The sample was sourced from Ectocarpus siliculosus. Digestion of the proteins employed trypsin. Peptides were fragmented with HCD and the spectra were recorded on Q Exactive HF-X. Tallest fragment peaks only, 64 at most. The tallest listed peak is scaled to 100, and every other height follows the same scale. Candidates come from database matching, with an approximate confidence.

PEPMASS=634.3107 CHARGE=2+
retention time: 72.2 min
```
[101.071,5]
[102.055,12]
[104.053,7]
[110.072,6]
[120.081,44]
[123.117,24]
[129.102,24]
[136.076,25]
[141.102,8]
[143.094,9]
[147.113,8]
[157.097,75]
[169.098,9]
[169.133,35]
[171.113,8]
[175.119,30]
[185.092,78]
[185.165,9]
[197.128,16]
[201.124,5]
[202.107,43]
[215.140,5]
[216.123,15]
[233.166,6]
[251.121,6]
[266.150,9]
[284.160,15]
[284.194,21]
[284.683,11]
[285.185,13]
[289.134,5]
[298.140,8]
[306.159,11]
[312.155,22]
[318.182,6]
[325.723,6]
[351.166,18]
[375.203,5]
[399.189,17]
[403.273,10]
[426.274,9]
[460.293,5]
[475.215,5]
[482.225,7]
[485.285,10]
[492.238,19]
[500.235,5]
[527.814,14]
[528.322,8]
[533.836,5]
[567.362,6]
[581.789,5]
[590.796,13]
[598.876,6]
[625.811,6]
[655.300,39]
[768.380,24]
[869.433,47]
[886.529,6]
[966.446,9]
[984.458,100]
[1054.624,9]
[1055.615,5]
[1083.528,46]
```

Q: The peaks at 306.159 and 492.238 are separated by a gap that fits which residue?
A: Measured gap 186.079 versus residue mass 186.079: a match to tryptophan (W).

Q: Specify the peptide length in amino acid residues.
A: 10 residues.

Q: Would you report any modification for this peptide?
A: Nope.

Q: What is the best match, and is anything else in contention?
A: SPVDTLYWMR
Match probability: 99%

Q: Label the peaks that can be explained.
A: imm M (104.053); imm Y (136.076); a2+ (157.097); int. PV-CO (169.133); y1+ (175.119); b2+ (185.092); int. PV (197.128); int. TL (215.140); b3-H2O+ (266.150); b3+ (284.160); y2-NH3+ (289.134); y2+ (306.159); int. PVD (312.155); b4+ (399.189); y3-NH3+ (475.215); b5-H2O+ (482.225); y3+ (492.238); b5+ (500.235); y9-H2O++ (581.789); y9++ (590.796); y4+ (655.300); y5+ (768.380); y6+ (869.433); y7-H2O+ (966.446); y7+ (984.458); y8+ (1083.528)

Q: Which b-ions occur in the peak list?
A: b2, b3, b4 and b5.

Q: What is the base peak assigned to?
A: m/z 984.458 represents y7+, namely the last 7 residues (DTLYWMR), charge 1+.

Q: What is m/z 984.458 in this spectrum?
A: m/z 984.458 is due to y7+, that is, the last 7 residues (DTLYWMR), charge 1+.

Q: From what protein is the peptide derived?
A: Light harvesting complex protein (LHCP49, D7G3A4), residues 94 to 103.